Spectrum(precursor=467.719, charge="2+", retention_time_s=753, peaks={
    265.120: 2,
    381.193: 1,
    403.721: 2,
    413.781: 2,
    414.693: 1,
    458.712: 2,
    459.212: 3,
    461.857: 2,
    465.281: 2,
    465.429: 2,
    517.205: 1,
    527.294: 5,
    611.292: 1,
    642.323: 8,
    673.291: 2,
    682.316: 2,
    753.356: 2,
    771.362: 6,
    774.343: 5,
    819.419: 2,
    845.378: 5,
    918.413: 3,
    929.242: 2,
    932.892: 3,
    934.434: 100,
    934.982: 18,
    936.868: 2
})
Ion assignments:
a2 265.120
internal-DHK 381.193
prec-H2O++ 458.712
y5 527.294
y6 642.323
b5 673.291
y7-H2O 753.356
y7 771.362
b6 774.343
b7 845.378
prec 934.434
Sequence: YEDHKTAA
Confidence in the match: very high, 99%
Molecular formula: C40H59N11O15
Matched intensity: 74%
Cleavages seen: 6 of 7
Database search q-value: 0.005
Neutral mass: 933.423 Da

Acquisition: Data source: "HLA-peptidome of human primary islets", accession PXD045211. This sample is of Homo sapiens origin. The study asks how interferon-alpha changes the HLA class I peptide repertoire presented by pancreatic beta cells, relevant to type 1 diabetes. This dataset holds the validation arm: HLA-I-bound peptides eluted from untreated primary human islet preparations from two non-diabetic donors, each injected twice. The spectra come from peptides that were not subjected to protease digestion. Acquired on timsTOF SCP.